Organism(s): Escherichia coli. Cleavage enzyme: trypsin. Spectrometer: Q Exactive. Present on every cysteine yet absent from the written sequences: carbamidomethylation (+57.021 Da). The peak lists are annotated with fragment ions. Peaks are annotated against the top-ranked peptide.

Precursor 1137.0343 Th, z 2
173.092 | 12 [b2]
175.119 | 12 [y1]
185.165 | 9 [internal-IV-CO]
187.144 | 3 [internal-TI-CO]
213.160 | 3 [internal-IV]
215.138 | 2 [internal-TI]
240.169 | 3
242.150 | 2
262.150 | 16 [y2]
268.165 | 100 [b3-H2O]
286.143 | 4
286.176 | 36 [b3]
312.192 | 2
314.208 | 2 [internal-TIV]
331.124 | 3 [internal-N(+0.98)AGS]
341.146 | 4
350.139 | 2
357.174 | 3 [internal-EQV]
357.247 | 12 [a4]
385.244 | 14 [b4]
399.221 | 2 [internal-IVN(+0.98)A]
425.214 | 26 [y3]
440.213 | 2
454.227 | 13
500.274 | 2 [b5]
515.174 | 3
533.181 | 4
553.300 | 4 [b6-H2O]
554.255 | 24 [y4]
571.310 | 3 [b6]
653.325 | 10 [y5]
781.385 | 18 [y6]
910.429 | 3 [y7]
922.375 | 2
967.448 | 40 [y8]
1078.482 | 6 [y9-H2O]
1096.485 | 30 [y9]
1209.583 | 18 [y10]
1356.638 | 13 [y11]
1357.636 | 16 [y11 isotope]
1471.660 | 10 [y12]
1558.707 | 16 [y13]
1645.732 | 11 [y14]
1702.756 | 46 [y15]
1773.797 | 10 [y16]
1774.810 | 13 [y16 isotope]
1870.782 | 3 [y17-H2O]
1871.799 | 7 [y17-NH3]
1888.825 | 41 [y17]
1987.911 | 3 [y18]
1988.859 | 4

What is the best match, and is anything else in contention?
ATIVN(+0.98)AGSSDFLEGEQVEYSR
Match probability: 99%

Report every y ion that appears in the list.
y1, y2, y3, y4, y5, y6, y7, y8, y9, y10, y11, y12, y13, y14, y15, y16, y17 and y18.

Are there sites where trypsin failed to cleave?
Count: 0.